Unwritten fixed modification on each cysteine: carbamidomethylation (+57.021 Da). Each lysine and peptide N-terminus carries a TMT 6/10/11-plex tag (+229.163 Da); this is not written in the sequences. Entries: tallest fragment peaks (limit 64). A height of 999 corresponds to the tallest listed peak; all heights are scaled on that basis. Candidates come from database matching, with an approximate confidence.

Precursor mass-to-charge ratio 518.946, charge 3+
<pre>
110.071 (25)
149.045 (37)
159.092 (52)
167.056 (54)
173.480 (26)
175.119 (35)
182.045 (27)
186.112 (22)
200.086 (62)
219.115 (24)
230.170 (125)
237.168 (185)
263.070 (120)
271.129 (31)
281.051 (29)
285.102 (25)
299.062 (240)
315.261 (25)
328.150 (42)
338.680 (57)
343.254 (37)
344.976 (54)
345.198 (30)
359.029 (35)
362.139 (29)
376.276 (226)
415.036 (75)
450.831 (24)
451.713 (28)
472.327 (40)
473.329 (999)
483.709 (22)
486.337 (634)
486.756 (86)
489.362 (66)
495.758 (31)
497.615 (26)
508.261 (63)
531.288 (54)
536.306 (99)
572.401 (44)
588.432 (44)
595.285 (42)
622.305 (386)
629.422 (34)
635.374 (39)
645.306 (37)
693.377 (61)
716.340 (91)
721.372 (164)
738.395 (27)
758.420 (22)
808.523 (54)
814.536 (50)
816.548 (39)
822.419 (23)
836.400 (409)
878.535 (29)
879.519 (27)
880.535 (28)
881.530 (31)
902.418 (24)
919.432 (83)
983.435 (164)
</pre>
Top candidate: DYNVDM[Oxidation]VPK, 99%
Molecular formula: C63[13C]8H113N13[15N]2O21S | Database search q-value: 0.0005 | Source protein: Guanosine nucleotide diphosphate dissociation inhibitor (CHLRE_09g388467v5, A8J146) | Protein positions: 70-78
Peak assignments:
  376.276 y1
  473.329 y2
  237.168 y2++
  572.401 y3
  345.198 b1
  508.261 b2
  622.305 b3
  721.372 b4
  836.400 b5
  983.435 b6
  919.432 b6-CH4SO
  693.377 a4
  497.615 parent-CH4SO+++
  263.070 int(DM[Oxidation])
  362.139 int(VDM[Oxidation])
  230.170 whole tag

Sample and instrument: Derived from Chlamydomonas reinhardtii. Sample conditions: material: extracellular vesicles from culture medium. Digested with trypsin. The instrument in this experiment was Orbitrap Fusion; ions were fragmented by HCD.